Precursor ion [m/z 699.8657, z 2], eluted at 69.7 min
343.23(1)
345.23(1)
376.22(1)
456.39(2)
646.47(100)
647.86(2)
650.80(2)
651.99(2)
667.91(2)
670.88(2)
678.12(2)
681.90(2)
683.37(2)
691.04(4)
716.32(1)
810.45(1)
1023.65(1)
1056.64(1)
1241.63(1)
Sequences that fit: no confident match
Neutral mass: 1397.717 Da

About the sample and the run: The specimen is from Homo sapiens. Sample conditions: material: bronchoalveolar lavage fluid supernatant; mixed groups: active TB pretreatment and end of treatment in one TMT set; extract: albumin and IgG depleted, C18 StageTip fractionated peptides; fraction: fraction 4. Protease for the digest: trypsin. Fragmentation was carried out by CID, with Orbitrap Fusion Lumos as the instrument. Fragment m/z values are accurate only to about 0.5.